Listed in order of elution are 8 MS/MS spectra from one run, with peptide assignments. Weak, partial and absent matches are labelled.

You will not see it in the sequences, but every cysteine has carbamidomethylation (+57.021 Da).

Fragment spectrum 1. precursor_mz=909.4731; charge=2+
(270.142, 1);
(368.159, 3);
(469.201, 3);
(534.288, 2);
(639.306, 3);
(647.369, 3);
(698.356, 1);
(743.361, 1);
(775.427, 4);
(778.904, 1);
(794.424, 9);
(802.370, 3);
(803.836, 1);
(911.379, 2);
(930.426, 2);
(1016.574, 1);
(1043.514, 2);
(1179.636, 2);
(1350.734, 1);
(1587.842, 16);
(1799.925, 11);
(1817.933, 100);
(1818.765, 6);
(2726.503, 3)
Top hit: TEHTGLYQLQSNSVIK
Assignment confidence: almost certain
Peak identities: b3 368.16, b4 469.20, b6 639.31, y6 647.37, y7 775.43, y14++ 794.42, b7 802.37, b8 930.43, y9 1016.57, b9 1043.51, y10 1179.64, y14 1587.84, parent 1817.93

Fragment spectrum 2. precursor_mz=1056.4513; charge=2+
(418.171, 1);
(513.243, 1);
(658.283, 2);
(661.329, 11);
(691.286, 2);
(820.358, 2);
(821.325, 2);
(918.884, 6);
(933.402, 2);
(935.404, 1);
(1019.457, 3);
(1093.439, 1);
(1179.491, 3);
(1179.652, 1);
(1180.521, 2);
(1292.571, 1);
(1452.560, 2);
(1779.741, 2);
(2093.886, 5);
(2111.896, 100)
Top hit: FQGPTCEICPTCPGVCTK
Assignment confidence: highly likely
Peak identities: internal GVCT 418.17, b5-H2O 513.24, y6 661.33, b6 691.29, y16++ 918.88, b8 933.40, y9 1019.46, b9 1093.44, y10 1179.49, y11 1292.57, y15 1779.74, parent 2111.90

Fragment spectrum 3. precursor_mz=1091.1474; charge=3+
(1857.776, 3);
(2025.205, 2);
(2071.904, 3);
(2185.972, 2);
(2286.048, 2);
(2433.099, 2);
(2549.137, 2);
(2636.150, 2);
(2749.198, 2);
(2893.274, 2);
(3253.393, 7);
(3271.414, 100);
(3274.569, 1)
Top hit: FSGSGSNSDFTLTISGVQTEDAGHYYCQSR
Assignment confidence: about even
Peak identities: y16 1857.78, y18 2071.90, y20 2286.05, y21 2433.10, y24 2749.20, y26 2893.27, parent 3271.41

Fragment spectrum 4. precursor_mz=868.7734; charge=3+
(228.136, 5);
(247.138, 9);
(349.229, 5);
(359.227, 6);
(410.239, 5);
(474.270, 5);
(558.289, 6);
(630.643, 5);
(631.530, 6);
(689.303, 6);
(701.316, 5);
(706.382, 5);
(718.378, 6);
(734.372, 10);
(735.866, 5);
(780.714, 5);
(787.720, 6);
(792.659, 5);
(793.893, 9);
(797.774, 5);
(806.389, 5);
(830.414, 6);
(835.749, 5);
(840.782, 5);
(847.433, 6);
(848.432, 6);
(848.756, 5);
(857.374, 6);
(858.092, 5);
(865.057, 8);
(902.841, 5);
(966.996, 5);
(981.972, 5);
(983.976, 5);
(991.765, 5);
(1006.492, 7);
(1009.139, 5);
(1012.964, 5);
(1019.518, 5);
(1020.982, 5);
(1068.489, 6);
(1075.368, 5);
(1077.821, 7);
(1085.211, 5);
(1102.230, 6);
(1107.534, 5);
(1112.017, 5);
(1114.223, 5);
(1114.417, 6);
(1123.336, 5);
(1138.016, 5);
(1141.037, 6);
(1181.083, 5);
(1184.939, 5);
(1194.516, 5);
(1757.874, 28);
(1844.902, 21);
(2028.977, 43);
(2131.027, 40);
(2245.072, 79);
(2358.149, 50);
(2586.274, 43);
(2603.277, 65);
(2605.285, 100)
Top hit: VFLNTGQSPGVKDQDYTYMILSK
Assignment confidence: highly likely
Peak identities: b4 474.27, b5-NH3 558.29, b15++ 793.89, y22+++ 835.75, b8 847.43, b8 isotope 848.43, y18-H2O++ 1006.49, y15 1757.87, y16 1844.90, y19 2131.03, y20 2245.07, y21 2358.15

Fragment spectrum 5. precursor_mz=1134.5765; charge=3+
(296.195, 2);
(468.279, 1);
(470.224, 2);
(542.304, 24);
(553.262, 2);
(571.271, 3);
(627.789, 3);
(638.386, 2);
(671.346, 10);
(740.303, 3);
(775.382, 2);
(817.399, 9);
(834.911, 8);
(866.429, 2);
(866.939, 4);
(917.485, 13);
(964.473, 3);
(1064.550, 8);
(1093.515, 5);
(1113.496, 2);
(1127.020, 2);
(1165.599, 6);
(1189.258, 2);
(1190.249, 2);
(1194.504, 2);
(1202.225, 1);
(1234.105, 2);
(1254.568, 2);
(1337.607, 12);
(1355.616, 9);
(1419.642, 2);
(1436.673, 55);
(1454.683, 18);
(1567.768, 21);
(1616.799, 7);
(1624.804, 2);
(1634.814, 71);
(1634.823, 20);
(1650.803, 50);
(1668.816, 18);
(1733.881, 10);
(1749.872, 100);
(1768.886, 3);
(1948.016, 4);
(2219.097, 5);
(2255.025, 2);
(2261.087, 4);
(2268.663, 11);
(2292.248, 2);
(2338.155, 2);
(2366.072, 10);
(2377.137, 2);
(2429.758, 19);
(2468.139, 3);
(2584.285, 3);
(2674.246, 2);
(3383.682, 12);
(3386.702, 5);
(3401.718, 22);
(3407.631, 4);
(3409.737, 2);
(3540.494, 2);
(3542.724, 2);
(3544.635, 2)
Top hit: LENNGNNNELAATVLTVPDGTVTFVFEPVNGR
Assignment confidence: highly likely
Peak identities: internal PDGTV 470.22, y5 542.30, internal PDGTVT 571.27, y6 671.35, y8 917.49, y9 1064.55, y10 1165.60, b12 1254.57, b13-H2O 1337.61, b13 1355.62, b14-H2O 1436.67, b14 1454.68, b15 1567.77, y15-H2O 1616.80, y15 1634.81, b16-H2O 1650.80, b16 1668.82, y16 1733.88, b17-H2O 1749.87, y18 1948.02, b22-H2O 2219.10, b23 2338.16, b25 2584.29

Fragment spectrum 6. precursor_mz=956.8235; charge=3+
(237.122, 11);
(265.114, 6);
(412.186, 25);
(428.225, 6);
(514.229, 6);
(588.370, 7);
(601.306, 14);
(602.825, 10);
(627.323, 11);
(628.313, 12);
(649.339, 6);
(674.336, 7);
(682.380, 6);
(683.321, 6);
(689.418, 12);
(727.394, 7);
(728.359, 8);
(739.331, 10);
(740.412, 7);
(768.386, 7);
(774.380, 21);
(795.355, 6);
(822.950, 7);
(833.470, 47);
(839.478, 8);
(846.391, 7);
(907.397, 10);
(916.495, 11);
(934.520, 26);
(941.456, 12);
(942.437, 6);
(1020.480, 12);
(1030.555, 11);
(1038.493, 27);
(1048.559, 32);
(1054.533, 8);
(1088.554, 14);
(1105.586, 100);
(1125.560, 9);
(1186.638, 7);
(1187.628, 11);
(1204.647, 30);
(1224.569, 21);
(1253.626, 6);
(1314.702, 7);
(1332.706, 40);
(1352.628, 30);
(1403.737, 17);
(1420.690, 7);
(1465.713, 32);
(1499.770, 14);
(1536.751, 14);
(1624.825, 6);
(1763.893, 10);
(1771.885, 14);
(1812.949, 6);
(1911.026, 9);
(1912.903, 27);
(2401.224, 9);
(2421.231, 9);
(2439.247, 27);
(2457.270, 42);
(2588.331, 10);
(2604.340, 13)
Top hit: TYFPETWIWQLAQVGNTGSTQVTLK
Assignment confidence: almost certain
Peak identities: a2 237.12, b2 265.11, b3 412.19, internal IWQ 428.23, internal PETW 514.23, y5 588.37, y12++ 602.83, y6 689.42, b6 739.33, y16++ 822.95, y8 833.47, b7-H2O 907.40, y9 934.52, b8-H2O 1020.48, y10-H2O 1030.56, b8 1038.49, y10 1048.56, y11-NH3 1088.55, y11 1105.59, y12-H2O 1186.64, y12-NH3 1187.63, y12 1204.65, b9 1224.57, y13-H2O 1314.70, y13 1332.71, b10 1352.63, y14 1403.74, b11 1465.71, b12 1536.75, b14 1763.89, y17-H2O 1812.95, y22-H2O 2439.25, y22 2457.27, y23 2604.34

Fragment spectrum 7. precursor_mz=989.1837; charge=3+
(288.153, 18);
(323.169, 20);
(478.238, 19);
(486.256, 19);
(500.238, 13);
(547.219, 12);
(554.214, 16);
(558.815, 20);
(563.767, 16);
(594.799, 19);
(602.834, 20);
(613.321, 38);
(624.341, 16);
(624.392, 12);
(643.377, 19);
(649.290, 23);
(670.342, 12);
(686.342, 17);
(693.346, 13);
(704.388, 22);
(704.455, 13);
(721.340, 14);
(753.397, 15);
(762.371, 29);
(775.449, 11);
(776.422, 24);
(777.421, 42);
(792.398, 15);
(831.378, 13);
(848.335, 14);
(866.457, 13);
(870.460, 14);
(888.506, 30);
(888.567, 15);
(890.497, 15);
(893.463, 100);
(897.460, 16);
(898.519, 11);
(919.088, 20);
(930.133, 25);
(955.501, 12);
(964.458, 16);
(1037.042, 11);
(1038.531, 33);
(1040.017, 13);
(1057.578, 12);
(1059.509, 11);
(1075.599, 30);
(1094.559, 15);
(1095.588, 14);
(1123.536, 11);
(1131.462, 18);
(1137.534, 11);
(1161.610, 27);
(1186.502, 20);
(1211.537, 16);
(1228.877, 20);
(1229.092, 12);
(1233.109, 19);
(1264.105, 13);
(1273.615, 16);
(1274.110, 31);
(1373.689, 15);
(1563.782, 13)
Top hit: LSYSTDLLPSLSDLGLSEWLAETDLVK
Assignment confidence: about even
Peak identities: b6-H2O 649.29, y6 704.39, b7-H2O 762.37, y8 888.51, b8 893.46, y19++ 1037.04, y11-NH3 1273.62

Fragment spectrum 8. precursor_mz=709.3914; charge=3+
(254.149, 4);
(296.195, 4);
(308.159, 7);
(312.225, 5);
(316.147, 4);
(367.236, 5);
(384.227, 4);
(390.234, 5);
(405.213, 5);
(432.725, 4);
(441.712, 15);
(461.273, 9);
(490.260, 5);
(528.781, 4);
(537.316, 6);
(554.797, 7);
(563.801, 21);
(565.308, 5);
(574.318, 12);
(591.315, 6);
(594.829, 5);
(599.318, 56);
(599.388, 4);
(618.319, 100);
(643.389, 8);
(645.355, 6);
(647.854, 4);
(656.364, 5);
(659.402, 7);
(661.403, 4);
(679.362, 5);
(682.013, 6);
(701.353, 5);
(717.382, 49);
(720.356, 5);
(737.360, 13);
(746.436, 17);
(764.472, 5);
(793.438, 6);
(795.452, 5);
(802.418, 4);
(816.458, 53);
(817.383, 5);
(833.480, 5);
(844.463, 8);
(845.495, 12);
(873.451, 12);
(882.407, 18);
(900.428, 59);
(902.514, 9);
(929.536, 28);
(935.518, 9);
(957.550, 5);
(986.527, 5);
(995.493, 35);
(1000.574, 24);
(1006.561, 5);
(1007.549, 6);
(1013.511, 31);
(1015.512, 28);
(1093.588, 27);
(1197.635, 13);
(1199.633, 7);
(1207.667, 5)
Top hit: QPVPMPSYLIAIVVGAVESR
Assignment confidence: highly likely
Peak identities: b3-NH3 308.16, internal IVV 312.23, internal VES 316.15, internal YLI 390.23, b4-NH3 405.21, internal YLIA 461.27, y4 490.26, internal PSYLI 574.32, y6 618.32, internal PSYLIA 645.36, y7 717.38, b7 737.36, y8 816.46, y16-NH3++ 844.46, b8-H2O 882.41, b8 900.43, y9 929.54, b9-H2O 995.49, y10 1000.57, b9 1013.51, b11 1197.64

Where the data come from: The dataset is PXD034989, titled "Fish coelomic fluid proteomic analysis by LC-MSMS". The peptides come from proteins digested with trypsin. The data come from timsTOF Pro.